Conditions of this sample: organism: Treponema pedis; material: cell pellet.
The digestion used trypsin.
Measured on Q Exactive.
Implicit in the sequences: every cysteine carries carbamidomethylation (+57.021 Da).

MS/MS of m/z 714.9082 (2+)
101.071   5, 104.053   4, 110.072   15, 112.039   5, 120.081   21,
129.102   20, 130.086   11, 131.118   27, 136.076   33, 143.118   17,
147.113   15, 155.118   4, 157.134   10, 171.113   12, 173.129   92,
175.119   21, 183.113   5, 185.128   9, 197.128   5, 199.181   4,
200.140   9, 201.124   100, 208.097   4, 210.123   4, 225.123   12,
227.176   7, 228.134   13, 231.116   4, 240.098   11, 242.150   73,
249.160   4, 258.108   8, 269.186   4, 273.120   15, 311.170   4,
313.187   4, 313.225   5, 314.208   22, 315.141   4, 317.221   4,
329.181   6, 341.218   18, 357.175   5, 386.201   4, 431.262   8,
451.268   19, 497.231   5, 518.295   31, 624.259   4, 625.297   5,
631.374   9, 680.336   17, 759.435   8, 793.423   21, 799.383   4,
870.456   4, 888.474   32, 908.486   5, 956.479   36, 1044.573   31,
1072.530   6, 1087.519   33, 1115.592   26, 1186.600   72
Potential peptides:
* SLLAGVEQISNAVK [99%]
Formula: C62H109N17O21
Backbone bonds with an ion: 10 of 13
Explained peaks: 147.113 y1 | 317.221 y3 | 431.262 y4 | 518.295 y5 | 631.374 y6 | 759.435 y7 | 888.474 y8 | 1044.573 y10 | 1115.592 y11 | 201.124 b2 | 314.208 b3 | 129.102 y1-H2O | 130.086 y1-NH3 | 870.456 y8-H2O | 183.113 b2-H2O | 173.129 a2 | 228.134 internal AGV | 273.120 internal SNA | 311.170 internal QIS-H2O | 329.181 internal QIS | 357.175 internal VEQ | 386.201 internal ISNA | 101.071 imm(Q)
Likely interfering peptide: IQVMYLNDYIR (2+), giving 175.119 y1 | 242.150 b2 | 341.218 b3 | 451.268 y3 | 680.336 y5 | 793.423 y6 | 956.479 y7 | 1087.519 y8 | 1186.600 y9